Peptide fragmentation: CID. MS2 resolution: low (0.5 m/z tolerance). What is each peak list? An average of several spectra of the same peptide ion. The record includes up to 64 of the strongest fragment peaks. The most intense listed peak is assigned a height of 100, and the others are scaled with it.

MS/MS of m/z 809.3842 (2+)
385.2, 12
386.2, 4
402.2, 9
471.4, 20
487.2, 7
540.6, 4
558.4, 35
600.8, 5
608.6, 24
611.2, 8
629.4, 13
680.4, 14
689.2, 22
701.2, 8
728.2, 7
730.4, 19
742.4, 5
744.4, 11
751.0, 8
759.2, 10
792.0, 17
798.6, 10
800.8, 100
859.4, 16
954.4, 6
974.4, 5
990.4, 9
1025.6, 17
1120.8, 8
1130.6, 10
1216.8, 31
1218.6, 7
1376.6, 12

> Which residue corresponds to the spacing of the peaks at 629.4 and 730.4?
A residue mass of 101.0, that of threonine (T), matches the observed gap of 101.0.

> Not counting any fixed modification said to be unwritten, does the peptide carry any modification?
Yes, the peptide has carbamidomethylation on C3.

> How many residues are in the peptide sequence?
Number of residues: 15.

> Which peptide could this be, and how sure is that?
QLC(+57.02)PEMETASPGGIK (0.99)

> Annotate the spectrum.
b3-17 at 385.2, b3 at 402.2, y5 at 471.4, y6 at 558.4, b5-17 at 611.2, y7 at 629.4, y13^2 at 689.2, y8 at 730.4, b6-17 at 742.4, b6 at 759.2, parent-18^2 at 800.8, y9 at 859.4, y10 at 990.4, b10-17 at 1130.6, y12 at 1216.8, y13 at 1376.6

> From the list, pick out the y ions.
y5, y6, y7, y8, y9, y10, y12 and y13.

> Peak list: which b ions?
b3 and b6.

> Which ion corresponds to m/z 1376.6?
That's y13 at m/z 1376.6, in other words the last 13 residues (CPEMETASPGGIK), charge 1+.

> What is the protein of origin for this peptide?
Medium-chain acyl-CoA ligase ACSF2, mitochondrial (acsf2, Q0P4F7), residues 186 to 200.